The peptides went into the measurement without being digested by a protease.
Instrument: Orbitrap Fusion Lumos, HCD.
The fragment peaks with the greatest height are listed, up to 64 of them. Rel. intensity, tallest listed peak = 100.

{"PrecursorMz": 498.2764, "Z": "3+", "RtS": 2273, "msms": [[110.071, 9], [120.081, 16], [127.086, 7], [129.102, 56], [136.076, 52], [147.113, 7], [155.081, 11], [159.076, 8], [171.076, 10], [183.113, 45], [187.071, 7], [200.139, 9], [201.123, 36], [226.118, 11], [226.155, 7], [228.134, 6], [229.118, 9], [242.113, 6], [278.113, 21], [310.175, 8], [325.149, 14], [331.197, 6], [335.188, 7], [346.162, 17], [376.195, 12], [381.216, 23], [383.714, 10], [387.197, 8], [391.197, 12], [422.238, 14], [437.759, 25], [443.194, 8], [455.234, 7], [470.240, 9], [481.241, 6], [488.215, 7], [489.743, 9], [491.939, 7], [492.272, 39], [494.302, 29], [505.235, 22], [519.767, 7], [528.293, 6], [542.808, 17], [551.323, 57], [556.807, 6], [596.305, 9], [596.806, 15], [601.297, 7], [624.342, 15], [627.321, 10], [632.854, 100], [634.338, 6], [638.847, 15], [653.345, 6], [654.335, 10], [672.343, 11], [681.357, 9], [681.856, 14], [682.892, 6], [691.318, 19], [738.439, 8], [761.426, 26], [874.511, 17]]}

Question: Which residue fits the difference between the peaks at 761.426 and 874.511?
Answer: The peaks are 113.085 apart, matching leucine or isoleucine (L/I) with residue mass 113.084.

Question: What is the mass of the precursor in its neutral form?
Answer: 1491.807 Da, which is the difference m/z − 1.00728 multiplied by 3.

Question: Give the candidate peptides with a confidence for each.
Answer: EVYNIIKKESNR
Reliability: secure

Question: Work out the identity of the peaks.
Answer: 376.195 is y3, 505.235 is y4, 761.426 is y6, 381.216 is y6(2+), 874.511 is y7, 437.759 is y7(2+), 494.302 is y8(2+), 551.323 is y9(2+), 632.854 is y10(2+), 229.118 is b2, 542.808 is y9-NH3(2+), 624.342 is y10-NH3(2+), 488.215 is b4-H2O, 601.297 is b5-H2O, 422.238 is b7-NH3(2+), 201.123 is a2, 492.272 is prec-H2O(3+), 200.139 is int. NI-CO, 228.134 is int. NI, 278.113 is int. YN, 391.197 is int. YNI, 136.076 is Y immonium

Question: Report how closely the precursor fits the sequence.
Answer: The m/z should be 498.2755 in theory, so the error is +1.9 ppm.

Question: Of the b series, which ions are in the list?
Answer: b2.

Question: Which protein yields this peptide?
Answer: Serine hydroxymethyltransferase, cytosolic (SHMT1, P34896), residues 32 to 43.